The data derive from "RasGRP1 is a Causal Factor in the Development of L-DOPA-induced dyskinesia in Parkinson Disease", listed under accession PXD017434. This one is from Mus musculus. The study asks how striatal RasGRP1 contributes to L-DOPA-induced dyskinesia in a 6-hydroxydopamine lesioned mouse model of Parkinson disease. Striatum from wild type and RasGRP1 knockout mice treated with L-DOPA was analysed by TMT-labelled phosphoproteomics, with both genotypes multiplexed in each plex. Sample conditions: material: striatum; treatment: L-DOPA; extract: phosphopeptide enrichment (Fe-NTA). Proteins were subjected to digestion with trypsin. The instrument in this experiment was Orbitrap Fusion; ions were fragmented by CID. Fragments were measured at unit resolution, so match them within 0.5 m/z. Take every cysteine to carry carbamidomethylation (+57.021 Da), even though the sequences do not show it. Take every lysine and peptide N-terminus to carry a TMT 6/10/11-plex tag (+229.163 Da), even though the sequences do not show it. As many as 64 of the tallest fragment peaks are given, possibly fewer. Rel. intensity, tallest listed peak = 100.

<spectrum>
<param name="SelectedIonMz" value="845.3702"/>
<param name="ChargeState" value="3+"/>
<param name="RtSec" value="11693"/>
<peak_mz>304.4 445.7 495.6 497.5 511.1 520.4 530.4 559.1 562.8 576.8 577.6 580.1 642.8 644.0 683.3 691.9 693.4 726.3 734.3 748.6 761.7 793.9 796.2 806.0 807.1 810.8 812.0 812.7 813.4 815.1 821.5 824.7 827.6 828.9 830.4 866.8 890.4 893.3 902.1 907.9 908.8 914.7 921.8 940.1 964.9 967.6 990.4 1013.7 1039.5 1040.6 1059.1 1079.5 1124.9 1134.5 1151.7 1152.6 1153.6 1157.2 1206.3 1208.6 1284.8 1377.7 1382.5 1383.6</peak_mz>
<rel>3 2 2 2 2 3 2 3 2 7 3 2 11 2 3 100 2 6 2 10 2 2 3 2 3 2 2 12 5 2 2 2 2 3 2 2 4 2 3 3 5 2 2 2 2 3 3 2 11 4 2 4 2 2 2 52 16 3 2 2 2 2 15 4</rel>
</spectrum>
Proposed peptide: NWYQSMIPQS[Phospho]PS[Phospho]PPLDER (0.99)
Modified residues: phosphorylation on S10 and phosphorylation on S12; Elemental formula: C103[13C]4H163N26[15N]O38P2S; Share of listed intensity explained: 66%; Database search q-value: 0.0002; Source protein: Phosphodiesterase (Pde4b, B1AWC9); Taxon: Mus musculus; Measured neutral mass: 2533.089 Da
Assignments:
691.9 y11++
1152.6 b7
1153.6 b7 13C
1382.5 y11
642.8 y11-H3PO4++
1039.5 b6
748.6 y12++
726.3 y6
1040.6 b6 13C
1383.6 y11 13C
890.4 b5-H2O
990.4 y8
893.3 y7
693.4 b3
1377.7 b9